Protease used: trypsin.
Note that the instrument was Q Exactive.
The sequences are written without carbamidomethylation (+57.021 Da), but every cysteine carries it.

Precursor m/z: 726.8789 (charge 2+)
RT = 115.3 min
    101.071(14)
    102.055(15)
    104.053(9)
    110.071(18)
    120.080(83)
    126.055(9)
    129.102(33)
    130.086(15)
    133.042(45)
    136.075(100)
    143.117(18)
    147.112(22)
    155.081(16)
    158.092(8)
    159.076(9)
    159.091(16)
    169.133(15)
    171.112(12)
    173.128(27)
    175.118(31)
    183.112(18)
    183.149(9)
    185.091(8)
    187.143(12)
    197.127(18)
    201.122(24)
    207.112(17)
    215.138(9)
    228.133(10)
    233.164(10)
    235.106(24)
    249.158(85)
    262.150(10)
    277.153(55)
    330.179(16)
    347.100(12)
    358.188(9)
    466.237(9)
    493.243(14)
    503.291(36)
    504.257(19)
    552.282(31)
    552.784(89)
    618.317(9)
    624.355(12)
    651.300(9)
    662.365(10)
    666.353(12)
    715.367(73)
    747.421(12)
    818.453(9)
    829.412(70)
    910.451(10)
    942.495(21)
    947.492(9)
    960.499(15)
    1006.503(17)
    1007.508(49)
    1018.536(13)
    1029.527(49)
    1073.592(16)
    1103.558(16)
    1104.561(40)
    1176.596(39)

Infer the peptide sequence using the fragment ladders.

The neutral mass is 1451.743 Da for the 2+ precursor at m/z 726.8789.

y series | from C-terminus | start H2O + H+ (19.018):
y1 175.118: +156.100 = R
y2 262.150: +87.032 = S
y4 503.291: +241.141 = a gap that could be L/I + Q
y5 618.317: +115.026 = D
y6 715.367: +97.050 = P
y7 829.412: +114.045 = N
y8 942.495: +113.083 = L/I
y9 1029.527: +87.032 = S
y10 1176.596: +147.069 = F
Beyond the last y ion, up to the whole peptide (MH+): 276.15 = a gap that could be L/I + Y

That gives {276.15}FSLNPD{241.141}SR; these steps do not settle the rest. L = Leu or Ile.

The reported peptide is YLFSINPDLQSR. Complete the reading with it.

Gap 276.15 -> YL (276.147)
Gap 241.141 -> LQ (241.143)
The peptide's calculated mass is 1451.741 Da.

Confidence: 0.99
Peak identities:
imm(Y): 136.08
a2: 249.16
imm(F): 120.08
y6: 715.37
y7: 829.41
b2: 277.15
y9: 1029.53
y10: 1176.60
y4: 503.29
y1: 175.12
SI-CO internal: 173.13
FS internal: 235.11
SI internal: 201.12
y8: 942.50
SI-H2O internal: 183.11
FS-CO internal: 207.11
imm(Q): 101.07
b4-H2O: 493.24
IN internal: 228.13
y2: 262.15
y5: 618.32
y6++: 358.19
y1-NH3: 158.09